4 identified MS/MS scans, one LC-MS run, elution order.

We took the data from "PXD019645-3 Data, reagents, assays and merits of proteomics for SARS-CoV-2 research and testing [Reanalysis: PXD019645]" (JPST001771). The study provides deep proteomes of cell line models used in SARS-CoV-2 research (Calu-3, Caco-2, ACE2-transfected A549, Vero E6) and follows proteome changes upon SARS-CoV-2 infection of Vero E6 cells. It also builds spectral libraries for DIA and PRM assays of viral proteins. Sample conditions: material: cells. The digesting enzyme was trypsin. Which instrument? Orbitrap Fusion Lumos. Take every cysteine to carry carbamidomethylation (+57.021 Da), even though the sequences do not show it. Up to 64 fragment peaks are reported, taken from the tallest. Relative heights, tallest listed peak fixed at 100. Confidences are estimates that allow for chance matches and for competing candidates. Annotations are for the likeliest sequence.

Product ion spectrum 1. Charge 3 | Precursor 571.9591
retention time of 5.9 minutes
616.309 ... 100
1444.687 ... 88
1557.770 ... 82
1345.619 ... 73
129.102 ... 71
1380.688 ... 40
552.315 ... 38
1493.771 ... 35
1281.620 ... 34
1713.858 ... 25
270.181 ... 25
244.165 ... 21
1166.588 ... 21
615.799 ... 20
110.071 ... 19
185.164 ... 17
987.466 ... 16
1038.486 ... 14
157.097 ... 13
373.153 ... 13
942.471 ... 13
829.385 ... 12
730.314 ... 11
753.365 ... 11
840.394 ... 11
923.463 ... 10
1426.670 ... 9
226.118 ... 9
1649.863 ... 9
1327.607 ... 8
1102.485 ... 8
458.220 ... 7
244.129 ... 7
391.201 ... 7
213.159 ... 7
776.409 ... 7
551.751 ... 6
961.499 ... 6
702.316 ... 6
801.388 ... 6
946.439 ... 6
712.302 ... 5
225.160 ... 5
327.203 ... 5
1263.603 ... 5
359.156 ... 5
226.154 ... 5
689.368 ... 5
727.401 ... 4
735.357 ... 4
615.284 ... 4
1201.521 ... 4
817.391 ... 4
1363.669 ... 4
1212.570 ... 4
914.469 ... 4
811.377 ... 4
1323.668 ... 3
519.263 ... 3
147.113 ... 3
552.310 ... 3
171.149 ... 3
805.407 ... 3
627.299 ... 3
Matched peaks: [(110.071, "Imm-H"), (129.102, "a2"), (147.113, "y1"), (157.097, "b2"), (185.164, "internal VI-28"), (213.159, "internal VI"), (226.118, "internal PQ"), (226.154, "y2-18"), (244.129, "internal DK"), (244.165, "y2"), (270.181, "b3"), (327.203, "y3-64"), (359.156, "internal DKD"), (373.153, "internal PQM(+15.99)"), (391.201, "y3"), (519.263, "y4"), (551.751, "y9^2+"), (552.315, "y5-64"), (615.799, "y10^2+"), (616.309, "y5"), (689.368, "y6-64"), (727.401, "b7"), (753.365, "y6"), (776.409, "y7-64"), (840.394, "y7"), (961.499, "b9"), (987.466, "y8"), (1102.485, "y9"), (1166.588, "y10-64"), (1212.570, "y10-18"), (1281.620, "y11-64"), (1323.668, "b12"), (1327.607, "y11-18"), (1345.619, "y11"), (1380.688, "y12-64"), (1426.670, "y12-18"), (1444.687, "y12"), (1493.771, "y13-64"), (1557.770, "y13"), (1713.858, "precursor")]
Suggested sequence: GVIVDKDFSHPQM(+15.99)PK
Confidence: near certain
Error: -0.1 ppm | Share of listed intensity explained: 86% | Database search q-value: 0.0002

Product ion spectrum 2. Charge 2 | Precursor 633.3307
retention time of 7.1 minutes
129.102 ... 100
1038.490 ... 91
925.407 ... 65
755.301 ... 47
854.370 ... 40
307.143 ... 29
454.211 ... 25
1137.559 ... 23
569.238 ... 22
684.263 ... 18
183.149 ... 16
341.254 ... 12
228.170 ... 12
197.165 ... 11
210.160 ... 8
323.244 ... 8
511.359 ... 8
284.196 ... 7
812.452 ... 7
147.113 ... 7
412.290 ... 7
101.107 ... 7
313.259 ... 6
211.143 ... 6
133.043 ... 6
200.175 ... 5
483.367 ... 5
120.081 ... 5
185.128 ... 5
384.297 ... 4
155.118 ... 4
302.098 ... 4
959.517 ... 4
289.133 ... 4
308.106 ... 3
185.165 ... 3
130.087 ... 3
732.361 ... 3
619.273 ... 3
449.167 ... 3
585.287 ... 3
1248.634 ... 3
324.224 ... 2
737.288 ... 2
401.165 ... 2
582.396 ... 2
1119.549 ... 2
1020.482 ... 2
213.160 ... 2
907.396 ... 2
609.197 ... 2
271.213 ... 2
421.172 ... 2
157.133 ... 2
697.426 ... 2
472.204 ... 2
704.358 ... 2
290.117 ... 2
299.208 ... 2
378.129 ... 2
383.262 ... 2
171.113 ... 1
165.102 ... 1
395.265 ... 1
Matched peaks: [(101.107, "a1"), (120.081, "Imm-F"), (129.102, "y1-18"), (130.087, "y1-17"), (133.043, "Imm-C(cam)"), (147.113, "y1"), (157.133, "internal IA-28"), (171.113, "internal AV"), (185.128, "internal IA"), (185.165, "internal VI-28"), (200.175, "a2"), (210.160, "b2-18"), (211.143, "b2-17"), (213.160, "internal VI"), (228.170, "b2"), (284.196, "internal VIA"), (289.133, "y2-18"), (290.117, "y2-17"), (302.098, "internal ADD"), (307.143, "y2"), (308.106, "internal FC"), (313.259, "a3"), (323.244, "b3-18"), (324.224, "b3-17"), (341.254, "b3"), (378.129, "internal DDF"), (383.262, "internal VIAV"), (384.297, "a4"), (395.265, "b4-17"), (401.165, "internal VADD"), (412.290, "b4"), (449.167, "internal ADDF"), (454.211, "y3"), (483.367, "a5"), (511.359, "b5"), (569.238, "y4"), (582.396, "b6"), (684.263, "y5"), (697.426, "b7"), (737.288, "y6-18"), (755.301, "y6"), (812.452, "b8"), (854.370, "y7"), (907.396, "y8-18"), (925.407, "y8"), (959.517, "b9"), (1020.482, "y9-18"), (1038.490, "y9"), (1119.549, "b10"), (1137.559, "y10")]
Suggested sequence: KVIAVADDFCK
Confidence: near certain
Error: -1.4 ppm | Share of listed intensity explained: 92% | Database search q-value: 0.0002

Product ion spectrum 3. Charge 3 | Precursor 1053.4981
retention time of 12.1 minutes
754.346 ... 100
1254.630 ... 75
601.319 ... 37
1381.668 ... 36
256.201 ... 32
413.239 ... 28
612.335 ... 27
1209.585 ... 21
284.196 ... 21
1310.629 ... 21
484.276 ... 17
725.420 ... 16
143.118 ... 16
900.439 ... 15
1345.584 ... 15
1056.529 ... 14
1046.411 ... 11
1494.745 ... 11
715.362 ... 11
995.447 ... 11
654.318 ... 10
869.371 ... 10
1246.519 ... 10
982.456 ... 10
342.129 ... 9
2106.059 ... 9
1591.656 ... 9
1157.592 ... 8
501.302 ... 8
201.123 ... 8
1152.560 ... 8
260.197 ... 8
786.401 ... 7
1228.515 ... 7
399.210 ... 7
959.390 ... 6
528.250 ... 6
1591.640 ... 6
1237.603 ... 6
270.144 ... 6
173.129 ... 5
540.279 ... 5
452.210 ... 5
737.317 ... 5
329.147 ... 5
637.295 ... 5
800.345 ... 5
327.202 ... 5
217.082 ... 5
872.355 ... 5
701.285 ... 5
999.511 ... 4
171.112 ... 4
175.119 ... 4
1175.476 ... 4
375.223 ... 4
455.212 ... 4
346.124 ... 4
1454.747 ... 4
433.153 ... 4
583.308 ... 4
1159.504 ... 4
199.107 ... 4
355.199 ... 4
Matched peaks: [(173.129, "a2"), (201.123, "b2"), (260.197, "y2"), (270.144, "b3-18"), (342.129, "internal PED"), (346.124, "internal SEE"), (355.199, "internal PTGV"), (375.223, "y3"), (433.153, "internal SSEE"), (455.212, "internal PEDL"), (540.279, "internal PTGVNA"), (583.308, "y5-18"), (601.319, "y5"), (715.362, "y6"), (786.401, "y7"), (900.439, "y8"), (999.511, "y9"), (1056.529, "y10"), (1175.476, "b12"), (1228.515, "b13-18"), (1237.603, "y12-17"), (1246.519, "b13"), (1254.630, "y12"), (1345.584, "b14"), (1454.747, "y14"), (1591.656, "b16")]
Suggested sequence: LSSEESSSGSSHAVMDISLPTGVNANPEDLK
Confidence: near certain
Error: +0.1 ppm | Share of listed intensity explained: 35% | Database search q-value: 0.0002

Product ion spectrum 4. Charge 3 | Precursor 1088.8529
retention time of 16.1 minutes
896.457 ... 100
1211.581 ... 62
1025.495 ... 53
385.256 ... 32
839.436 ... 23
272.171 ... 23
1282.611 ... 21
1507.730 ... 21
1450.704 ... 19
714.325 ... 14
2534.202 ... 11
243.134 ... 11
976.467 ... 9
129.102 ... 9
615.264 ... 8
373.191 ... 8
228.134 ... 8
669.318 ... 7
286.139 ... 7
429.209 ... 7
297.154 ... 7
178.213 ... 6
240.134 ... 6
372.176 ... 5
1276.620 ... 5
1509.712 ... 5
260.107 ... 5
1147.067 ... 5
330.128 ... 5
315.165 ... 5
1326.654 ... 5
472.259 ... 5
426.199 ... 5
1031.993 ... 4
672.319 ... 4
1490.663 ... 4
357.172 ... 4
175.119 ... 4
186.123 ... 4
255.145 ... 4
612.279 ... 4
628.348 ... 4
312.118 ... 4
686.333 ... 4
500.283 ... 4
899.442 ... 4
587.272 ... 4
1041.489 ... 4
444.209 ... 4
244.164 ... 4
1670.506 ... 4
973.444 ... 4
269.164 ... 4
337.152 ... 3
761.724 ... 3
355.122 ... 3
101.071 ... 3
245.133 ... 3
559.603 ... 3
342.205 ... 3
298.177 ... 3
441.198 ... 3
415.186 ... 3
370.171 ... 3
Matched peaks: [(101.071, "Imm-Q"), (175.119, "y1"), (186.123, "internal GK"), (228.134, "internal VQ"), (240.134, "internal PAA"), (243.134, "internal LE"), (245.133, "internal ML"), (255.145, "y2-17"), (260.107, "internal QM"), (272.171, "y2"), (286.139, "b3"), (297.154, "internal GPAA"), (312.118, "internal EEA-18"), (315.165, "internal EGK"), (330.128, "internal EEA"), (342.205, "internal LVE"), (372.176, "internal LEE"), (373.191, "internal QML"), (385.256, "y3"), (415.186, "b4"), (444.209, "internal EGKE"), (472.259, "internal VQML"), (500.283, "y4"), (612.279, "internal PAAWEG"), (615.264, "b6"), (628.348, "y5"), (686.333, "a7"), (714.325, "b7"), (839.436, "y7"), (896.457, "y8"), (1025.495, "y9"), (1211.581, "y10"), (1282.611, "y11"), (1450.704, "y13"), (1507.730, "y14"), (2534.202, "y23-17")]
Suggested sequence: GDLEEAVQMLVEGKEEGPAAWEGPNQDLPR
Confidence: near certain
Error: -1.1 ppm | Share of listed intensity explained: 80% | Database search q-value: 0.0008